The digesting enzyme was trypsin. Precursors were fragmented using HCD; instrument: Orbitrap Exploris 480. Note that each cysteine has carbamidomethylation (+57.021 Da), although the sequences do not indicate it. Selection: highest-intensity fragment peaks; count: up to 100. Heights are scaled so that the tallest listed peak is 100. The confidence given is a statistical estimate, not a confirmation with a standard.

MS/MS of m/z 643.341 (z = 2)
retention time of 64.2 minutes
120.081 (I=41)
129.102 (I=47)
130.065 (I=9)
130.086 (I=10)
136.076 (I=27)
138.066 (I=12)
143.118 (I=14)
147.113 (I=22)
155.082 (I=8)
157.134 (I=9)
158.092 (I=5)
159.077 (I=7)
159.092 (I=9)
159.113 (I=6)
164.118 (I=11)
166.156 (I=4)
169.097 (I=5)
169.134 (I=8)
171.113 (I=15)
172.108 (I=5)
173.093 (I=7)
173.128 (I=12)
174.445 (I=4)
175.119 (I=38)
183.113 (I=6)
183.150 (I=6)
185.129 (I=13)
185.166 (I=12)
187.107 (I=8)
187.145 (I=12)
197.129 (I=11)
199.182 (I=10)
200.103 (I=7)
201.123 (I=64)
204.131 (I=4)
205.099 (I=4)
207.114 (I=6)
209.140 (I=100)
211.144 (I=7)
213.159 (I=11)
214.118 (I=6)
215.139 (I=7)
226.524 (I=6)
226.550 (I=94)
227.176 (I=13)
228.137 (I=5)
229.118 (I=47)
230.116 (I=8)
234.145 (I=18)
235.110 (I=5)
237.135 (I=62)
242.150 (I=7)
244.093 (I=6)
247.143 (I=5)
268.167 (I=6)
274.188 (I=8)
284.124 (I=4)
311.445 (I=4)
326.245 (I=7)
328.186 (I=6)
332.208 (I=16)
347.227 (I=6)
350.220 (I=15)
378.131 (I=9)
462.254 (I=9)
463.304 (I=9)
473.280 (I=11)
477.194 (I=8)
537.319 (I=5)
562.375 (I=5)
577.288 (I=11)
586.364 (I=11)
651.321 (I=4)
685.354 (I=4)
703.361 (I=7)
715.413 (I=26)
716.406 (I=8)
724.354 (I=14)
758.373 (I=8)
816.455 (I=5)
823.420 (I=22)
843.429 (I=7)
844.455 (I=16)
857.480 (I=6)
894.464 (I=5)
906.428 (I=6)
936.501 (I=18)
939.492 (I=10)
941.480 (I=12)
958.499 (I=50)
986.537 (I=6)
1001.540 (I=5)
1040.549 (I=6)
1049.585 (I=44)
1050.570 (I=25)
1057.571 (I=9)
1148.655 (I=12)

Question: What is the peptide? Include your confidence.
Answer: DLVNEELAQVR
How sure: confident
Competing matches: none in contention

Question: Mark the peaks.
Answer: {"y1-NH3": 158.092, "y1": 175.119, "a2": 201.123, "b2": 229.118, "y2": 274.188, "b3": 328.186, "y4": 473.280, "y5": 586.364, "y6": 715.413, "y7": 844.455, "y8-NH3": 941.480, "y8": 958.499, "y9-NH3": 1040.549, "y9": 1057.571}
Another precursor seems to contribute: HVLIVFDDLSK (2+), giving y1 147.113, y2 234.145, b2 237.135, y3 347.227, b3 350.220, y4 462.254, b4 463.304, b5 562.375, y5 577.288, y6 724.354, y7 823.420, y8 936.501, b8 939.492, y9 1049.585, y10 1148.655